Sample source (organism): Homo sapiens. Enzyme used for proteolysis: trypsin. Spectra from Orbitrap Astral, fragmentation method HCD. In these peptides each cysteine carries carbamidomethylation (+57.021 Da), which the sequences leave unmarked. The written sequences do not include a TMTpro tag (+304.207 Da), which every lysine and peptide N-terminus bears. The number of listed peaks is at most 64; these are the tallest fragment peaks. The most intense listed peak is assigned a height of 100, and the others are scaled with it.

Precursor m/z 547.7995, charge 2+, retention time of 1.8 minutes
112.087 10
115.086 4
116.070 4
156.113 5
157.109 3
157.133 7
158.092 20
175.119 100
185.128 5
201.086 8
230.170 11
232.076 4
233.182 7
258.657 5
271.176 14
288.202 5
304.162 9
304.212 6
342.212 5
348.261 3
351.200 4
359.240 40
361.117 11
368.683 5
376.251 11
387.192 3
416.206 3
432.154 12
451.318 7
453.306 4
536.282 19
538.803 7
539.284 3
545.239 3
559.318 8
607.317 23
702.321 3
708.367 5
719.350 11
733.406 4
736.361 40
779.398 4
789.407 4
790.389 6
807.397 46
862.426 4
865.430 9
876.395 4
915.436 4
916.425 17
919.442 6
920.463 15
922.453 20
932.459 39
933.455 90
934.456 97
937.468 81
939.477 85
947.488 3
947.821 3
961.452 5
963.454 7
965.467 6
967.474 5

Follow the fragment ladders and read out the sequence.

The neutral mass of the precursor (m/z 547.7995, 2+) is 1093.584 Da.

y series, read from the C-terminus, starting from water plus a proton (19.018):
y1 175.119: +156.101 = R
y2 288.202: +113.083 = L/I
y3 359.240: +71.038 = A
y5 559.318: +200.078 = maybe A + E; order not shown
y6 719.350: +160.032 = C(+57.02)
Difference between MH+ and the last y ion: 375.24 = A with the terminal +304.21

b ladder from the N-terminus, baseline proton = 1.007:
b1 376.251: +375.244 = A with the terminal +304.21
b2 536.282: +160.031 = C(+57.02)
b3 607.317: +71.035 = A
b4 736.361: +129.044 = E
b5 807.397: +71.036 = A
(MH+ - H2O) less the final b ion: 269.18 = maybe L/I + R; order not shown

ACAEALR matches; calculated mass 1093.587 Da. These steps cannot tell L from I.

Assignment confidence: 99%
Ion assignments: imm(R-17) 112.087 | y1-18 157.109 | y1-17 158.092 | y1 175.119 | y2-17 271.176 | y2 288.202 | y3-17 342.212 | y3 359.240 | internal-CAE 361.117 | b1 376.251 | internal-CAEA 432.154 | b2 536.282 | precursor-17^2 539.284 | y5 559.318 | b3 607.317 | y6-17 702.321 | a4 708.367 | y6 719.350 | b4 736.361 | a5 779.398 | b5 807.397